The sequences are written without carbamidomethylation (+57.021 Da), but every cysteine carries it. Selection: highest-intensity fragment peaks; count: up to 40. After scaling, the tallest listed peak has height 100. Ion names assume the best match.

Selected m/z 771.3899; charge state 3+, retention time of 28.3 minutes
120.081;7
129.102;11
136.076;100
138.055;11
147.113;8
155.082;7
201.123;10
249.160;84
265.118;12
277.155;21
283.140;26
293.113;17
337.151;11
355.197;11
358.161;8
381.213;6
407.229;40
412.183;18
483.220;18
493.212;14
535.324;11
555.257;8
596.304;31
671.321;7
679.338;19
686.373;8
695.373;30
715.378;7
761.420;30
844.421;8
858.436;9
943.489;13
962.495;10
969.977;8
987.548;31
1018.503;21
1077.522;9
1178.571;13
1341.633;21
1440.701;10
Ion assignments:
* 136.076 = imm. Y
* 249.160 = a2
* 407.229 = y3
* 596.304 = int(PGQEAL)
* 761.420 = y6
* 283.140 = int(PGQ)
* 277.155 = b2
* 1341.633 = y11
* 1018.503 = y18^2+
* 679.338 = y18^3+
* 483.220 = int(PGQEA)
* 412.183 = int(PGQE)
* 1178.571 = y10
* 265.118 = int(YT)
* 535.324 = y4
* 355.197 = int(PEK)
* 129.102 = y1-H2O
* 962.495 = y8
* 1440.701 = y12
* 858.436 = y7-NH3
* 1077.522 = y9
* 969.977 = y17^2+
* 147.113 = y1
* 671.321 = y11^2+
* 155.082 = int(PG)
* 381.213 = y6^2+
Possible sequences:
* IYPGQEALVYTDSNPEKPYK | 99%
PTMs: none
Precursor mass error: +4.6 ppm
Matched intensity: 75%
Protein's organism: Legionella pneumophila
Precursor neutral mass: 2311.148 Da

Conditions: organism=Legionella pneumophila. The peptides come from proteins digested with trypsin. Mass spectrometer Q Exactive, fragmentation HCD.